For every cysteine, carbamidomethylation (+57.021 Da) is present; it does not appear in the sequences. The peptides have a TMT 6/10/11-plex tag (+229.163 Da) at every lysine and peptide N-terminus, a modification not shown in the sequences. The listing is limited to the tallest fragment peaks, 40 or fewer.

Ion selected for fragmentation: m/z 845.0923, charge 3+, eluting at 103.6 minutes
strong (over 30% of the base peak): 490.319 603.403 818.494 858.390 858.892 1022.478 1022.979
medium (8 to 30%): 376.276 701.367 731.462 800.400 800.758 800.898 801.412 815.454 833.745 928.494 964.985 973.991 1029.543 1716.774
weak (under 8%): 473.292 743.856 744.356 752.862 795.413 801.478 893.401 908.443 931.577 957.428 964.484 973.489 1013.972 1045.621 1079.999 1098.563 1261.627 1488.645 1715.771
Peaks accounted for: 376.276 y1+, 490.319 y2+, 603.403 y3+, 731.462 y4+, 818.494 y5+, 931.577 y6+, 1045.621 y7+, 752.862 y10++, 701.367 b4+, 928.494 b6+, 1029.543 b7+, 1488.645 b10+, 1715.771 b12+, 473.292 y2-NH3+, 743.856 y10-H2O++, 744.356 y10-NH3++, 908.443 y13-NH3++, 1098.563 b8-H3PO4+, 1261.627 b9-H3PO4+, 1716.774 b12+ isotope
Possible sequences:
1) EENVLNTS[Phospho]YENISQLNK, probability 0.80
2) EENVLNTSY[Phospho]ENISQLNK, probability 0.10
3) EENVLNT[Phospho]SYENISQLNK, probability 0.10
Measured neutral mass: 2532.255 Da

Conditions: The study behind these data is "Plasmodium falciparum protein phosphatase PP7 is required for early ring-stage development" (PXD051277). Sampled organism(s): Plasmodium falciparum 3D7. Sample details: strain: 3D7 DiCre PP7-HA:loxP; material: schizonts (saponin-lysed parasite pellet); medium: RPMI 1640 with Albumax II in human erythrocytes; extract: SMOAC phosphopeptide enrichment, basic reversed-phase fractionation; tmt channels: vehicle (DMSO) vs rapamycin-induced PP7 disruption, 5 each; fraction: fraction 4. Protein cleavage by trypsin. Acquisition: CID on Orbitrap Eclipse.